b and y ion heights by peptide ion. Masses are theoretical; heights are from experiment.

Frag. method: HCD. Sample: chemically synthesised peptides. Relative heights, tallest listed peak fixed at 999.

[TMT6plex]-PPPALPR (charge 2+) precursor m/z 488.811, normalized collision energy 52
175.119 999 y1
272.172 823 y2
327.223 560 b1
385.256 110 y3
424.276 143 b2
456.293 55 y4
521.328 66 b3
553.346 318 y5
592.366 549 b4
650.398 417 y6

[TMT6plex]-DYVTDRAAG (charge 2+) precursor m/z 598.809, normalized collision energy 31
147.076 140 y2
218.114 40 y3
345.197 589 b1
374.215 999 y4
489.242 40 y5
490.256 689 b6^2
508.260 230 b2
525.775 160 b7^2
561.293 280 b8^2
590.289 320 y6
607.329 470 b3
689.358 110 y7
708.377 150 b4
823.404 490 b5
852.421 360 y8

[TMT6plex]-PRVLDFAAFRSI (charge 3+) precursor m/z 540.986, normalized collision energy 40
132.102 50 y1
219.134 70 y2
242.166 190 b2^2
291.700 30 b3^2
297.174 10 y5^2
348.242 80 b4^2
375.235 40 y3
405.755 999 b5^2
479.290 150 b6^2
514.808 260 b7^2
522.303 110 y4
550.327 330 b8^2
582.393 20 b3
593.341 270 y5
623.861 60 b9^2
664.378 240 y6
810.503 70 b5
811.446 360 y7
926.473 120 y8
957.572 40 b6
1028.609 20 b7
1039.557 40 y9
1099.646 40 b8
1138.625 30 y10

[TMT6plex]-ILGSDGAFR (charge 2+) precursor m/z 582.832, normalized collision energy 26
175.119 210 y1
322.187 10 y2
343.254 300 b1
450.246 999 y4
456.338 120 b2
513.360 40 b3
565.273 10 y5
600.392 30 b4
652.305 20 y6
709.326 160 y7
715.419 879 b5
772.440 70 b6
822.410 350 y8
843.477 310 b7
990.546 180 b8

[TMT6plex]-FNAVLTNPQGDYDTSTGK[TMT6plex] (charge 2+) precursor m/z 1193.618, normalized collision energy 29
376.276 120 y1
377.239 140 b1
433.297 160 y2
491.282 160 b2
534.345 180 y3
562.319 390 b3
621.377 130 y4
661.387 749 b4
699.341 60 y11^2
722.425 470 y5
774.471 609 b5
837.452 120 y6
875.519 450 b6
989.562 739 b7
1000.515 360 y7
1086.615 30 b8
1115.542 90 y8
1172.563 270 y9
1214.673 90 b9
1271.695 30 b10
1300.622 60 y10
1386.721 180 b11
1397.675 999 y11
1511.718 310 y12
1549.785 30 b12
1612.765 310 y13
1664.812 140 b13
1725.849 280 y14
1765.859 20 b14
1824.918 70 y15
1852.891 20 b15
1895.955 40 y16
1953.939 10 b16

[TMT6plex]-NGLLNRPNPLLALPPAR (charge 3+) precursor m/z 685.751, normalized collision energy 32
175.119 679 y1
343.209 70 y3
344.213 120 b1
401.235 80 b2
440.262 450 y4
449.277 190 b6^2
514.319 230 b3
553.346 140 y5
554.825 210 b8^2
603.351 20 b9^2
624.383 270 y6
627.403 180 b4
659.893 250 b10^2
716.435 470 b11^2
737.467 260 y7
741.446 160 b5
751.954 999 b12^2
771.467 80 y14^2
808.496 629 b13^2
828.009 40 y15^2
850.551 80 y8
856.520 200 y16^2
857.022 210 b14^2
905.549 40 b15^2
941.067 200 b16^2
947.604 290 y9
1061.647 40 y10
1158.699 400 y11
1502.901 40 b12
1615.984 60 b13

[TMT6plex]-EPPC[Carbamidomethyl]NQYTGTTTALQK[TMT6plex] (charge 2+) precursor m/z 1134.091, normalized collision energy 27
359.213 250 b1
376.276 80 y1
456.266 40 b2
504.334 70 y2
617.418 50 y3
688.456 40 y4
713.349 20 b4
789.503 30 y5
827.392 20 b5
890.551 30 y6
906.462 40 y14^2
954.988 999 y15^2
991.599 20 y7
1048.620 70 y8
1118.514 30 b7
1149.668 70 y9
1219.562 20 b8
1276.583 10 b9
1312.731 60 y10
1377.631 20 b10
1440.790 20 y11
1478.678 10 b11
1554.833 20 y12
1650.763 10 b13
1763.847 10 b14
1811.916 20 y14
1891.906 20 b15
1908.969 90 y15

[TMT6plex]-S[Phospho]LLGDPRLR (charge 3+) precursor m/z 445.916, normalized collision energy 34
175.119 20 y1
271.182 999 y4^2
288.203 20 y2
397.169 10 b1
795.385 30 b5

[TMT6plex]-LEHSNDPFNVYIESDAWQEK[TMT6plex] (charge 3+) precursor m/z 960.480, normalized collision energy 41
305.182 110 b3^2
343.254 90 b1
348.698 60 b4^2
376.276 330 y1
405.719 80 b5^2
463.232 999 b6^2
472.297 310 b2
505.318 270 y2
511.759 250 b7^2
585.293 150 b8^2
609.356 210 b3
633.377 210 y3
642.315 390 b9^2
691.849 160 b10^2
696.388 100 b4
810.431 170 b5
819.456 200 y4
890.493 160 y5
925.458 879 b6
1005.520 60 y6
1022.510 20 b7
1092.552 90 y7
1169.579 40 b8
1221.595 90 y8
1283.622 90 b9
1334.679 40 y9
1382.690 20 b10
1497.742 30 y10